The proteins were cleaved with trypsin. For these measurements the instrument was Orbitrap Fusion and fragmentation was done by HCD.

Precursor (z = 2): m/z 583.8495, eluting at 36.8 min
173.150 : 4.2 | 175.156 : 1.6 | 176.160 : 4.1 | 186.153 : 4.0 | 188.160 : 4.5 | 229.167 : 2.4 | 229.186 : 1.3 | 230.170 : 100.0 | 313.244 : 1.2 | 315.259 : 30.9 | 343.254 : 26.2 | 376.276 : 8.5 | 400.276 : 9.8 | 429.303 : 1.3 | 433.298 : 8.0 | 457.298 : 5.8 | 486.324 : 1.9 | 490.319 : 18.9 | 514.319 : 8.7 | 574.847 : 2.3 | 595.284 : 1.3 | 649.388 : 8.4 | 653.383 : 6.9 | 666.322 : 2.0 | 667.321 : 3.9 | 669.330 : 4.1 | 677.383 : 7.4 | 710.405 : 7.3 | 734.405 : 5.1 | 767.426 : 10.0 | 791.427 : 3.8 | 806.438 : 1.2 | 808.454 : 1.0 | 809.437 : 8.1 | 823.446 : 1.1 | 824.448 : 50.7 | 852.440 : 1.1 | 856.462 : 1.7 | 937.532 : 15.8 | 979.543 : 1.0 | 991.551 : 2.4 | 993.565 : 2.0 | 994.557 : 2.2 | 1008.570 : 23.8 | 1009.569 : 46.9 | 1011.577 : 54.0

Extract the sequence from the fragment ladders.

Converting the precursor at m/z 583.8495 (2+) to neutral mass gives 1165.684 Da.

y series, read from the C-terminus, beginning at water plus a proton (19.018):
y1 376.276: +357.258 = K(+229.16)
y2 433.298: +57.022 = G
y3 490.319: +57.021 = G
y4 653.383: +163.064 = Y
y5 710.405: +57.022 = G
y6 767.426: +57.021 = G
y7 824.448: +57.022 = G
From the final y ion to the full peptide (MH+): 342.24 = L/I with the terminal +229.16

b-ion ladder, read starting at the N-terminus, from a single proton (1.007):
b1 343.254: +342.247 = L/I with the terminal +229.16
b2 400.276: +57.022 = G
b3 457.298: +57.022 = G
b4 514.319: +57.021 = G
b5 677.383: +163.064 = Y
b6 734.405: +57.022 = G
b7 791.427: +57.022 = G
Difference between MH+ less water and the last b ion: 357.25 = K(+229.16)

The matched peptide reads (tmt)-IGGGYGGK(tmt) and has a calculated mass of 1165.686 Da. Note that the steps do not separate L from I.

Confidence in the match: 99%
Fragment assignments: 230.170 (intact tag), 315.259 (a1), 343.254 (b1), 376.276 (y1), 400.276 (b2), 429.303 (a3), 433.298 (y2), 457.298 (b3), 486.324 (a4), 490.319 (y3), 514.319 (b4), 574.847 (precursor-H2O 2+), 649.388 (a5), 653.383 (y4), 677.383 (b5), 710.405 (y5), 734.405 (b6), 767.426 (y6), 791.427 (b7), 824.448 (y7)